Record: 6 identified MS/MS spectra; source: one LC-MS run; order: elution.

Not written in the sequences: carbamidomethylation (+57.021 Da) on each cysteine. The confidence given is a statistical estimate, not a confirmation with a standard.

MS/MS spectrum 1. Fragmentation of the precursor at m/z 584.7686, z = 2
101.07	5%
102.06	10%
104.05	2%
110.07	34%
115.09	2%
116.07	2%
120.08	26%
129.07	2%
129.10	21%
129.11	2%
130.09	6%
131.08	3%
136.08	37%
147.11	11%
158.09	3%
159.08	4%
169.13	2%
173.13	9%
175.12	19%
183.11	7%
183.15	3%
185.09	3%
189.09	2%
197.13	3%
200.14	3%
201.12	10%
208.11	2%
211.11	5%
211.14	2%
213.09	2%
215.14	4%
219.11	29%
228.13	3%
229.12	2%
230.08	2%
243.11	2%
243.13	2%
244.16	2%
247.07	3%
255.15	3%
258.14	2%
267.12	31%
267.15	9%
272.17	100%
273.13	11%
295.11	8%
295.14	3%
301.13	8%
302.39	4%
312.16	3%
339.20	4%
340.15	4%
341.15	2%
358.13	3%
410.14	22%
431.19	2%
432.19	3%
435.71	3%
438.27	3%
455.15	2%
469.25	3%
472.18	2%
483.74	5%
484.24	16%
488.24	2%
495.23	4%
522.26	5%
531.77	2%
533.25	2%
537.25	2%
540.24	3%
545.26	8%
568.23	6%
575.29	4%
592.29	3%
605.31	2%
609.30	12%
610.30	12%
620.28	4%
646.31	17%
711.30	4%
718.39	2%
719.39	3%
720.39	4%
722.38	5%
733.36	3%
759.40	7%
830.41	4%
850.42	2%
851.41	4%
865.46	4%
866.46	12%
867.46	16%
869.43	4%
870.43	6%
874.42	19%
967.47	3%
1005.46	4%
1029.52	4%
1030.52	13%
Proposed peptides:
#1 YMDITGTDPR [99%]
Elemental formula: C49H77N13O18S
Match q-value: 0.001
Fragment assignments:
mz,ion
104.05,imm. M
129.11,imm. R
136.08,imm. Y
158.09,y1-NH3
175.12,y1
255.15,y2-NH3
267.12,a2
272.17,y2
273.13,y5^2+
295.11,b2
410.14,b3
488.24,y4
545.26,y5
646.31,y6
759.40,y7
874.42,y8
1005.46,y9

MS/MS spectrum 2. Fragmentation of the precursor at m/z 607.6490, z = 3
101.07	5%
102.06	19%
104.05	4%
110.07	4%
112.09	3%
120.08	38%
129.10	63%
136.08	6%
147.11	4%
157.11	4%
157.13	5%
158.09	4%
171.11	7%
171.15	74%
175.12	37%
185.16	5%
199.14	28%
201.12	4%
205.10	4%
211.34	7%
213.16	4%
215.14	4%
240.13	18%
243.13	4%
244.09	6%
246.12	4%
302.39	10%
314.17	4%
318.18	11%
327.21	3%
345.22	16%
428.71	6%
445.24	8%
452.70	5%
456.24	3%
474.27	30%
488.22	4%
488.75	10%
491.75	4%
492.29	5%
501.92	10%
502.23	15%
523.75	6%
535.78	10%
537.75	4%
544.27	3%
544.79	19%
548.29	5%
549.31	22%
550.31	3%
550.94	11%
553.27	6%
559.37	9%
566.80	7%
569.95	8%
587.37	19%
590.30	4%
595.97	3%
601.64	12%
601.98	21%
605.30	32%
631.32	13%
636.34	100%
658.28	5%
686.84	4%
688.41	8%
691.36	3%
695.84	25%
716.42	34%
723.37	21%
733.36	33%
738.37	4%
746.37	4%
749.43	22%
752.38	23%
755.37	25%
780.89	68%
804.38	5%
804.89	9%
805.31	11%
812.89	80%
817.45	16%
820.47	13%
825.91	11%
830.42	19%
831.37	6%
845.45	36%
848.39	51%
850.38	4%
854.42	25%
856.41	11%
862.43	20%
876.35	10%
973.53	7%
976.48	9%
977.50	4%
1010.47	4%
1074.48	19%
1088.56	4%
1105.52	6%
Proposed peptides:
#1 RLGFLEEKDQMEAVR [99%]
Elemental formula: C78H129N23O25S
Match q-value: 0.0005
Fragment assignments:
mz,ion
101.07,imm. Q
102.06,imm. E
104.05,imm. M
112.09,imm. R-NH3
120.08,imm. F
157.11,y1-H2O
158.09,y1-NH3
175.12,y1
318.18,internal-LGF
327.21,b3
345.22,y3
474.27,b4
488.75,y8^2+
535.78,b9-H2O^2+
544.27,y9-H2O^2+
544.79,b9^2+
553.27,y9^2+
559.37,a5
587.37,b5
601.64,precursor-H2O^3+
601.98,precursor-NH3^3+
605.30,y5
688.41,a6
716.42,b6
733.36,y6
817.45,a7
831.37,y7-NH3
845.45,b7
848.39,y7
973.53,b8
976.48,y8
1088.56,b9
1105.52,y9

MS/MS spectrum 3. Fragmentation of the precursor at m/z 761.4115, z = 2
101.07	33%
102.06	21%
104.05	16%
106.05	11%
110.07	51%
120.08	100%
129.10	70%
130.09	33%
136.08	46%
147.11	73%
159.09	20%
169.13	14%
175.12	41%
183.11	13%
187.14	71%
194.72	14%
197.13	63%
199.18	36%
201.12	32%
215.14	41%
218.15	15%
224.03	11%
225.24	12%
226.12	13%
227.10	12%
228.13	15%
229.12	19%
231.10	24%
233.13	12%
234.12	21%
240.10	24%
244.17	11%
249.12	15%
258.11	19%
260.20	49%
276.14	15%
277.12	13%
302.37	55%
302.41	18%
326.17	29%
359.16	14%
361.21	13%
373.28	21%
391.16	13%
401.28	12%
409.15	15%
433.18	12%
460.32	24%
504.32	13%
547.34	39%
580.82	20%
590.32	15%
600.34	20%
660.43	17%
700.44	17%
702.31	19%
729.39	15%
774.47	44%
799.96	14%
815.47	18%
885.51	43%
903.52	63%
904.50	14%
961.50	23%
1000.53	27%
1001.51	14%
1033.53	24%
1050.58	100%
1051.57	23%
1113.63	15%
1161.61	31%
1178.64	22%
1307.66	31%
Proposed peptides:
#1 ITEQFENLSSILK [99%]
Elemental formula: C68H112N16O23
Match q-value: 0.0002
Fragment assignments:
mz,ion
101.07,imm. Q
102.06,imm. E
120.08,imm. F
129.10,y1-H2O
130.09,y1-NH3
147.11,y1
183.11,internal-LS-H2O
187.14,a2
197.13,b2-H2O
201.12,internal-LS
215.14,b2
228.13,internal-NL
231.10,internal-TE
240.10,internal-EQ-H2O
249.12,internal-FE-CO
258.11,internal-EQ
260.20,y2
276.14,internal-QF
277.12,internal-FE
326.17,b3-H2O
359.16,internal-TEQ
373.28,y3
391.16,internal-FEN
460.32,y4
547.34,y5
580.82,y10-H2O^2+
660.43,y6
774.47,y7
885.51,y8-H2O
903.52,y8
1050.58,y9
1051.57,y9 isotope
1161.61,y10-NH3
1178.64,y10

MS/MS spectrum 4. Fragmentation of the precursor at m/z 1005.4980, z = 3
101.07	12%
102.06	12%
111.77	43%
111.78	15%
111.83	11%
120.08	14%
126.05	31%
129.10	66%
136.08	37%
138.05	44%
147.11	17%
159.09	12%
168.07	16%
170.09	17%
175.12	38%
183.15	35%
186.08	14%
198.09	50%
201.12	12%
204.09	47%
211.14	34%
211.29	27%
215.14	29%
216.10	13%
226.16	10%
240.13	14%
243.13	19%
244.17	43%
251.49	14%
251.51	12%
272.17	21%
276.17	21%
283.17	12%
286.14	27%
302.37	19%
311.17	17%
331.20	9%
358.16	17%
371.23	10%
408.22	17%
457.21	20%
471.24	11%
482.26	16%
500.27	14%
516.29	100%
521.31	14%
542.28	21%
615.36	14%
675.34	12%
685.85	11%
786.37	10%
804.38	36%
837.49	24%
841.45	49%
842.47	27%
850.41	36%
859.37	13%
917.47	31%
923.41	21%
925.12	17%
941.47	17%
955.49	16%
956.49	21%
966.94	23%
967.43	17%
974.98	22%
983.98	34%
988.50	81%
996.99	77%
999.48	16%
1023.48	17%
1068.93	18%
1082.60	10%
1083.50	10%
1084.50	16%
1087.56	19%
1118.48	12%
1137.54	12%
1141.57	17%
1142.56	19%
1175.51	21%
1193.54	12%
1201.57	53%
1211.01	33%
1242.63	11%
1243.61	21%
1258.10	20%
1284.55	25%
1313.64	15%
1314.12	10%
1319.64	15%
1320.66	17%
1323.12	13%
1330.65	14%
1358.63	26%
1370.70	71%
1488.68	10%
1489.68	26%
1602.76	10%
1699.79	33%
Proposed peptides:
#1 EIKELENLLSQEEEENVALEEENKR [99%]
Elemental formula: C126H208N34O51
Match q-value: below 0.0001
Taxon: Mus musculus
Fragment assignments:
mz,ion
101.07,imm. Q
102.06,a1
175.12,y1
215.14,a2
243.13,b2
371.23,b3
482.26,b4-H2O
500.27,b4
675.34,y5
786.37,y6-H2O
804.38,y6
850.41,y14-H2O^2+
917.47,y7
923.41,y15^2+
966.94,y16^2+
967.43,y16^2+ isotope
988.50,y8
999.48,precursor-H2O^3+
1023.48,y17^2+
1082.60,b9
1087.56,y9
1258.10,y21^2+
1313.64,y11-NH3
1314.12,y22-NH3^2+
1330.65,y11
1699.79,y14-H2O
Likely also present: DLELAVPGTYDPNQPIIR, charge 2, m/z 1006.03; its peaks: b3 358.16, b4 471.24, b5 542.28, y7 837.49, y12 1370.70

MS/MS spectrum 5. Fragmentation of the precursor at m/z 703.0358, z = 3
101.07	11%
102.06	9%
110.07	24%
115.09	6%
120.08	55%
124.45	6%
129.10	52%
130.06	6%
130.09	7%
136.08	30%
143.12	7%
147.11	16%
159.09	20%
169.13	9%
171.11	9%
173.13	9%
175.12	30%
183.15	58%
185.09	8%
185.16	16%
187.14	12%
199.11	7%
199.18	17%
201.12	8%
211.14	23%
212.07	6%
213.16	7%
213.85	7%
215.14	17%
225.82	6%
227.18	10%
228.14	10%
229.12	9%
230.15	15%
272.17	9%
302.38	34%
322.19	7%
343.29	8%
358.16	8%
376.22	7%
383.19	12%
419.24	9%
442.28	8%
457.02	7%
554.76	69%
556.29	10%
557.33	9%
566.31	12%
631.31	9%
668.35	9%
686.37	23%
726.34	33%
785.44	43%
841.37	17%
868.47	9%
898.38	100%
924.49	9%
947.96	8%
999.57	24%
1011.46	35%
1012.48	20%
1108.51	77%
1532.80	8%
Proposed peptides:
#1 TKVVEEVLTPLGDCFMLR [99%]
Elemental formula: C93H155N23O28S2
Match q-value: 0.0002
Fragment assignments:
mz,ion
102.06,imm. E
120.08,imm. F
143.12,internal-LG-CO
171.11,internal-LG
175.12,y1
183.15,internal-PL-CO
185.16,internal-VL-CO
187.14,internal-LT-CO
199.11,internal-TP
201.12,internal-VE-CO
211.14,internal-PL
213.16,internal-VL
215.14,internal-LT
229.12,internal-VE
230.15,b2
358.16,internal-VEE
383.19,internal-PLGD
419.24,y3
554.76,y9^2+
557.33,b5
566.31,y4
668.35,b6-H2O
686.37,b6
726.34,y5
785.44,b7
841.37,y6
898.38,y7
999.57,b9
1011.46,y8
1012.48,y8 isotope
1108.51,y9

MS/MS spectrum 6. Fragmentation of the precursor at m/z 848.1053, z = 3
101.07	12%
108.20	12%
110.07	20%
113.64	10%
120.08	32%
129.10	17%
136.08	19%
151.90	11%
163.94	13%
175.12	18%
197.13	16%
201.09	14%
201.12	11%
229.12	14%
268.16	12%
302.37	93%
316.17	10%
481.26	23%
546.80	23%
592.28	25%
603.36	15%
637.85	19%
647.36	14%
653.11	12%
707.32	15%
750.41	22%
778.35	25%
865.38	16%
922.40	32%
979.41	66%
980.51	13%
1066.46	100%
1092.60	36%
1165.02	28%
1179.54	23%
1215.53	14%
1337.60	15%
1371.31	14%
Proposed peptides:
#1 DIVHTAITQIISALSGGSADLCGSR [99%]
Elemental formula: C106H180N32O38S
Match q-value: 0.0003
Taxon: Mus musculus
Fragment assignments:
mz,ion
101.07,imm. Q
110.07,imm. H
175.12,y1
201.12,a2
229.12,b2
481.26,b9-H2O^2+
546.80,b10^2+
592.28,y5
603.36,b11^2+
637.85,b12-H2O^2+
707.32,y6
750.41,b7
778.35,y7
865.38,y8
922.40,y9
979.41,y10
980.51,y20-NH3^2+
1066.46,y11
1092.60,b10
1179.54,y12
1337.60,y14

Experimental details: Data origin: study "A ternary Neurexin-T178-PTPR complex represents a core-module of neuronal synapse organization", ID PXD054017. Species in the dataset: Mus musculus and Rattus norvegicus. Recorded for this sample: material: brain membrane fraction; treatment: none (input membranes); method: Q Exactive HF-X, HCD top25. Protease: trypsin. Fragmentation used: HCD.